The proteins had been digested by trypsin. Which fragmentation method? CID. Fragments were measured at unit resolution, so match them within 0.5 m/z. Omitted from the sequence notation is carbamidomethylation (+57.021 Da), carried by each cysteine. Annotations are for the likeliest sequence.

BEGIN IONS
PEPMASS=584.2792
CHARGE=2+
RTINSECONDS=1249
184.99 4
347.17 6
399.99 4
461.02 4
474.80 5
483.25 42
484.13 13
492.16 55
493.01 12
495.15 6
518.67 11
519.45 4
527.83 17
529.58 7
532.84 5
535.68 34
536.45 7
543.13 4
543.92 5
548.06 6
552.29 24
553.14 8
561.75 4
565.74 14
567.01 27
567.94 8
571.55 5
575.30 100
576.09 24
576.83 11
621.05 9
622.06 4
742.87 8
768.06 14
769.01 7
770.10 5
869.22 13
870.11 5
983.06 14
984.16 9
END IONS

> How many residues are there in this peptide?
10 amino acid residues.

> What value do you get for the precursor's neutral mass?
M = (m/z − 1.00728) × 2 = 1166.544 Da.

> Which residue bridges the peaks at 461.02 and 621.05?
The gap comes to 160.03. The residue that fits is cysteine (C) with carbamidomethylation, residue mass 160.03.

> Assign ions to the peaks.
184.99 b2, 347.17 y3, 399.99 b4, 461.02 y4, 483.25 y8-H2O^2, 492.16 y8^2, 518.67 y9-H2O^2, 527.83 y9^2, 575.30 parent-H2O^2, 621.05 y5, 622.06 y5 iso1, 768.06 y6, 769.01 y6 iso1, 869.22 y7, 870.11 y7 iso1, 983.06 y8, 984.16 y8 iso1

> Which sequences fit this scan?
LANTM[Oxidation]CNSLK - very high

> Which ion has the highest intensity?
Ion: parent-H2O^2. m/z: 575.30. Corresponds to the whole peptide after loss of water.

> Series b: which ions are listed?
b2 and b4.

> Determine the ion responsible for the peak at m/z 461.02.
The peak at m/z 461.02 is the ion y4, which here means the last 4 residues (NSLK), charge 1+.